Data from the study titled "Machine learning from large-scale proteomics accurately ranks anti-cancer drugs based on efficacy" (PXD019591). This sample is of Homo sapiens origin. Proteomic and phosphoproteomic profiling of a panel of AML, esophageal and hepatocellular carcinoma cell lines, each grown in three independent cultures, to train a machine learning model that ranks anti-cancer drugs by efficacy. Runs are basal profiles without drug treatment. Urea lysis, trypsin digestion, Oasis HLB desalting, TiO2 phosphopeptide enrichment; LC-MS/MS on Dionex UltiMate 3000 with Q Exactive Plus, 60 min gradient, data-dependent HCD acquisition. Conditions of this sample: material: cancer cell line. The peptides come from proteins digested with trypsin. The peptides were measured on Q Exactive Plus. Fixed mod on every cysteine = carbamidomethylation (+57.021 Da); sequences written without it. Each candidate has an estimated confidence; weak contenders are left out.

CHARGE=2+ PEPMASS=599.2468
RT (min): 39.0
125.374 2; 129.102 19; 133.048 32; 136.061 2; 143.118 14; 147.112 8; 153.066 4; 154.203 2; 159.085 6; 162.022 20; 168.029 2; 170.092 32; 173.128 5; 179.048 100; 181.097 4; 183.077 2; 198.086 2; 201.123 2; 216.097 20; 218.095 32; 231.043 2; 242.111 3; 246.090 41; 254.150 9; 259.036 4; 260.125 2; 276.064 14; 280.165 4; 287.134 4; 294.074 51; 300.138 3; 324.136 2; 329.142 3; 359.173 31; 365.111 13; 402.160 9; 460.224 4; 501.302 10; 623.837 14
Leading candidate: NMITGTSQADC (0.99)
PTMs: only the fixed ones; Molecular formula: C45H76N14O20S2; Precursor mass error: -0.9 ppm; Explained intensity: 61%; Order taken from the database: N1-M2, G5-Q8
What each peak is:
179.048 → y1+
198.086 → int SQ-H2O
216.097 → int SQ
218.095 → a2+
242.111 → int TGT-H2O
246.090 → b2+
260.125 → int TGT
276.064 → y2-H2O+
287.134 → int SQA
294.074 → y2+
359.173 → b3+
365.111 → y3+
402.160 → int SQAD
460.224 → b4+